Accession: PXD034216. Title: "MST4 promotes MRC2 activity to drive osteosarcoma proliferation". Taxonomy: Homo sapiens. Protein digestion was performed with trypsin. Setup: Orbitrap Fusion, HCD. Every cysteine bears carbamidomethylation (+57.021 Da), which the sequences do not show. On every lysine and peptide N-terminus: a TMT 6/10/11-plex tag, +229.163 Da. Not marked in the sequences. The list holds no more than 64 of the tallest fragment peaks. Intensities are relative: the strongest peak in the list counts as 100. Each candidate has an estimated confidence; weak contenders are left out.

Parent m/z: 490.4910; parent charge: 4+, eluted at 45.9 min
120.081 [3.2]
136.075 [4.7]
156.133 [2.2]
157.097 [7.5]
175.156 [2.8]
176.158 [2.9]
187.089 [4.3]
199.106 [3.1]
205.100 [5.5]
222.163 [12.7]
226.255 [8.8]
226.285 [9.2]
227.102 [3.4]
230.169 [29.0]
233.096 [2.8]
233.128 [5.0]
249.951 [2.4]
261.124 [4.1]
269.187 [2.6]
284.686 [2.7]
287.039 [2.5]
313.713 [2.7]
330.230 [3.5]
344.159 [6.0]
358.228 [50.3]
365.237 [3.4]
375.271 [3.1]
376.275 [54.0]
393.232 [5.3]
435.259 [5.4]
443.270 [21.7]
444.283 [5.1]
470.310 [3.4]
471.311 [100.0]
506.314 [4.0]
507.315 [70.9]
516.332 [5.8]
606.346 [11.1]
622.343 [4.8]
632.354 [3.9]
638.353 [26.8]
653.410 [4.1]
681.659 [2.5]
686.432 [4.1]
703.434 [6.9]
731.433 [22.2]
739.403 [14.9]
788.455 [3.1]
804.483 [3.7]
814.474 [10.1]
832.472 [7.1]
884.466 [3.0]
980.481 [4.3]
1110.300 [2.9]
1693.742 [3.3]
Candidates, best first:
#1 YVNMQDPEMDMK 0.99
Mods: only the fixed ones; Precursor mass error: -0.2 ppm; Matched intensity: 31%; Backbone bonds with an ion: 6 of 11; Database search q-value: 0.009; Protein's organism: Homo sapiens; Residues the ladder does not order: V2-N3, M4-D6, P7-M9
What each peak is: {"y2": 507.315, "y1": 376.275, "intact tag": 230.169, "b3": 606.346, "b1": 393.232, "y3": 622.343, "Y immonium": 136.075, "b6": 980.481, "a1": 365.237}